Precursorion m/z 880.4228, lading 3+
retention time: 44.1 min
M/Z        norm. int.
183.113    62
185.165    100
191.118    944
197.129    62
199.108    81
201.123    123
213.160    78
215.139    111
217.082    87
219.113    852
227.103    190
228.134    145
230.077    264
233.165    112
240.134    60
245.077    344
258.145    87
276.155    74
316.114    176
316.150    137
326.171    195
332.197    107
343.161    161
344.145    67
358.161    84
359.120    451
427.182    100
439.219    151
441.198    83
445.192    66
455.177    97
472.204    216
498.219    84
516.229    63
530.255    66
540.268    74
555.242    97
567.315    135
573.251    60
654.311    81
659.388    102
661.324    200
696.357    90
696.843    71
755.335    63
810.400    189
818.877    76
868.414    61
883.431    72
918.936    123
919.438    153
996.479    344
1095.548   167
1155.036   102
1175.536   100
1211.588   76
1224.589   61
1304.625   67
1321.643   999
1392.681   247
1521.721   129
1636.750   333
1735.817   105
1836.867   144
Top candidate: AFINDEITVDEAPEVWNEKYEK
ID confidence: 0.99
Modifications: none
Molecular formula: C119H175N27O41
Precursor mass error: +1.0 ppm
Cleavages seen: 16 of 21
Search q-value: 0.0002
Residues whose order the peaks leave open: A1-F2, N4-I7, E21-K22
Identified fragments: internal-TV-H2O 183.113, a2 191.118, internal-IT-H2O 197.129, internal-PE-CO 199.108, internal-TV 201.123, internal-IT 215.139, internal-DE-CO 217.082, b2 219.113, internal-PE 227.103, internal-IN 228.134, internal-ND 230.077, internal-DE 245.077, y2-H2O 258.145, y2 276.155, internal-DEA 316.114, internal-TVD 316.150, internal-PEV 326.171, b3 332.197, internal-IND 343.161, internal-VDE 344.145, internal-DEI 358.161, internal-NDE 359.120, internal-EAPE 427.182, y3 439.219, internal-TVDE 445.192, internal-INDE 472.204, y4 567.315, y10 2+ 661.324, y5 696.357, y11 2+ 696.843, internal-PEVWNE 755.335, y6 810.400, y13 2+ 818.877, y14 2+ 868.414, y15 2+ 918.936, y15 2+ 13C 919.438, y7 996.479, y8 1095.548, y9 1224.589, y10-NH3 1304.625, y10 1321.643, y11 1392.681, y12 1521.721, y13 1636.750, y14 1735.817, y15 1836.867

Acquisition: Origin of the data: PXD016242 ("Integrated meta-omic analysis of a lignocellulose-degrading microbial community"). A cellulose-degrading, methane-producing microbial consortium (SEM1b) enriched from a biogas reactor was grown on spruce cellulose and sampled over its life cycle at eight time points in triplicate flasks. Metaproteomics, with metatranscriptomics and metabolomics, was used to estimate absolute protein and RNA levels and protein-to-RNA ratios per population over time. Experimental condition: organism: SEM1b microbial consortium (Ruminiclostridium thermocellum, Coprothermobacter proteolyticus, Methanothermobacter thermautotrophicus and others); material: cells from culture; medium: spruce cellulose medium; time: 23 h. Protein cleavage by trypsin. Note that the data were acquired on Q Exactive with HCD fragmentation.